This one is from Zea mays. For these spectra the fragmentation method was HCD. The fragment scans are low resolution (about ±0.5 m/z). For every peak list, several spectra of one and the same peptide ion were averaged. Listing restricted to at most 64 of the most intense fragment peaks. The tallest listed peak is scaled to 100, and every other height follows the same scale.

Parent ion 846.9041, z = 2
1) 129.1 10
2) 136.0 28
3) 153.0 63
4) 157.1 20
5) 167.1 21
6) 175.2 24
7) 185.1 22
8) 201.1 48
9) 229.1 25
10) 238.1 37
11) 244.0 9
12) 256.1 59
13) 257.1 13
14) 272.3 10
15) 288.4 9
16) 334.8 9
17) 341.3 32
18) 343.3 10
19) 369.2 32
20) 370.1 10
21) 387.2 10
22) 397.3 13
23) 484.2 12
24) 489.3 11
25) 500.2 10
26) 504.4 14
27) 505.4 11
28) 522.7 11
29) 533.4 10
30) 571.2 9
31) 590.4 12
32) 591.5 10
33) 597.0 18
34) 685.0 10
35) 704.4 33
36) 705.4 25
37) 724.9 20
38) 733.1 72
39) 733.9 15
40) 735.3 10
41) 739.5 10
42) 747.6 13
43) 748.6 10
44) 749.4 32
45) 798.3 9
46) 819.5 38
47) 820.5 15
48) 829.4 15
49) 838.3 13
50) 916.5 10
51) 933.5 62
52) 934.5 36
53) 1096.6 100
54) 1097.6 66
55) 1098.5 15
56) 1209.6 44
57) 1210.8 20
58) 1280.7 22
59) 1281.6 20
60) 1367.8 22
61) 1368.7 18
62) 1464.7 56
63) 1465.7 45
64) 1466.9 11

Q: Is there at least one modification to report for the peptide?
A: No, there is none to report.

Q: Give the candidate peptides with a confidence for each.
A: PMPSALYNDNTSNLR [99%]

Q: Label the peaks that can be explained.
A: 175.2 [y1]; 288.4 [y2]; 489.3 [y4]; 590.4 [y5]; 704.4 [y6]; 819.5 [y7]; 933.5 [y8]; 1096.6 [y9]; 1209.6 [y10]; 1280.7 [y11]; 1367.8 [y12]; 1464.7 [y13]; 733.1 [y13(2+)]; 229.1 [b2]; 484.2 [b5]; 157.1 [y1-H2O]; 916.5 [y8-NH3]; 201.1 [a2]; 838.3 [precursor-H2O(2+)]; 136.0 [imm. Y]; 820.5 [y7 13C]; 934.5 [y8 13C]; 1097.6 [y9 13C]; 1210.8 [y10 13C]; 1281.6 [y11 13C]; 1368.7 [y12 13C]; 1465.7 [y13 13C]

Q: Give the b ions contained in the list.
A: b2 and b5.

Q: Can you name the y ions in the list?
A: y1, y2, y4, y5, y6, y7, y8, y9, y10, y11, y12 and y13.